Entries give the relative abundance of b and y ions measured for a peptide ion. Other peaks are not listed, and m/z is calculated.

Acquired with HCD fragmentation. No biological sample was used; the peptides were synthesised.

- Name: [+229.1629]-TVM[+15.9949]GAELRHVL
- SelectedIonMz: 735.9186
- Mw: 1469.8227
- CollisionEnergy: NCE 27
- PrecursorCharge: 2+
| 质荷比 | 相对强度 | 归属 |
| ----- | ----- | ----- |
| 331.218 | 23.8 | b(1) |
| 368.229 | 23.8 | y(3) |
| 430.286 | 19.0 | b(2) |
| 524.330 | 9.5 | y(4) |
| 552.308 | 33.3 | b(8)++ |
| 577.322 | 9.5 | b(3) |
| 620.837 | 23.8 | b(9)++ |
| 637.414 | 71.4 | y(5) |
| 670.371 | 100.0 | b(10)++ |
| 705.380 | 4.8 | b(5) |
| 834.423 | 38.1 | b(6) |
| 894.516 | 9.5 | y(8) |
| 1041.551 | 9.5 | y(9) |
| 1140.619 | 9.5 | y(10) |
//

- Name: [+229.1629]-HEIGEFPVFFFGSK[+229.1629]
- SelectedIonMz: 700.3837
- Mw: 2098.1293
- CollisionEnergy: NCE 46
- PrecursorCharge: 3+
| 质荷比 | 相对强度 | 归属 |
| ----- | ----- | ----- |
| 248.639 | 6.0 | b(2)++ |
| 305.182 | 5.0 | b(3)++ |
| 333.692 | 20.0 | b(4)++ |
| 367.229 | 41.0 | b(1) |
| 376.276 | 25.0 | y(1) |
| 398.214 | 43.0 | b(5)++ |
| 463.308 | 22.0 | y(2) |
| 471.748 | 16.0 | b(6)++ |
| 496.272 | 76.0 | b(2) |
| 520.329 | 76.0 | y(3) |
| 609.356 | 38.0 | b(3) |
| 666.377 | 36.0 | b(4) |
| 667.398 | 51.0 | y(4) |
| 795.420 | 100.0 | b(5) |
| 814.466 | 14.0 | y(5) |
| 942.488 | 50.0 | b(6) |
| 961.534 | 6.0 | y(6) |
| 1039.541 | 3.0 | b(7) |
| 1138.609 | 4.0 | b(8) |
//

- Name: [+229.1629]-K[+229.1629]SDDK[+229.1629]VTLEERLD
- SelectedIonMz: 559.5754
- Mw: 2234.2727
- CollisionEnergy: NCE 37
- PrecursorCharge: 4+
| 质荷比 | 相对强度 | 归属 |
| ----- | ----- | ----- |
| 134.045 | 17.2 | y(1) |
| 247.129 | 14.1 | y(2) |
| 294.218 | 18.8 | b(1)++ |
| 337.734 | 7.8 | b(2)++ |
| 395.247 | 78.1 | b(3)++ |
| 403.230 | 26.6 | y(3) |
| 421.262 | 20.3 | b(5)+++ |
| 452.761 | 100.0 | b(4)++ |
| 454.285 | 20.3 | b(6)+++ |
| 487.968 | 37.5 | b(7)+++ |
| 525.662 | 34.4 | b(8)+++ |
| 532.273 | 64.1 | y(4) |
| 568.676 | 100.0 | b(9)+++ |
| 611.691 | 60.9 | b(10)+++ |
| 661.315 | 10.9 | y(5) |
| 666.390 | 53.1 | y(9)++ |
| 680.924 | 3.1 | b(6)++ |
| 723.904 | 29.7 | y(10)++ |
| 731.448 | 4.7 | b(7)++ |
| 781.417 | 3.1 | y(11)++ |
| 789.487 | 4.7 | b(3) |
| 824.933 | 9.4 | y(12)++ |
| 875.447 | 20.3 | y(7) |
| 904.514 | 3.1 | b(4) |
| 917.032 | 3.1 | b(10)++ |
| 974.515 | 6.2 | y(8) |
//

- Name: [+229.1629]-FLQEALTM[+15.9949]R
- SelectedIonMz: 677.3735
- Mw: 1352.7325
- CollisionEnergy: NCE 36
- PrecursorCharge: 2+
| 质荷比 | 相对强度 | 归属 |
| ----- | ----- | ----- |
| 175.119 | 75.0 | y(1) |
| 377.239 | 69.0 | b(1) |
| 490.323 | 41.0 | b(2) |
| 618.381 | 37.0 | b(3) |
| 747.424 | 76.0 | b(4) |
| 818.461 | 100.0 | b(5) |
| 864.424 | 19.0 | y(7) |
| 931.545 | 62.0 | b(6) |
| 977.508 | 18.0 | y(8) |
| 1032.593 | 24.0 | b(7) |
//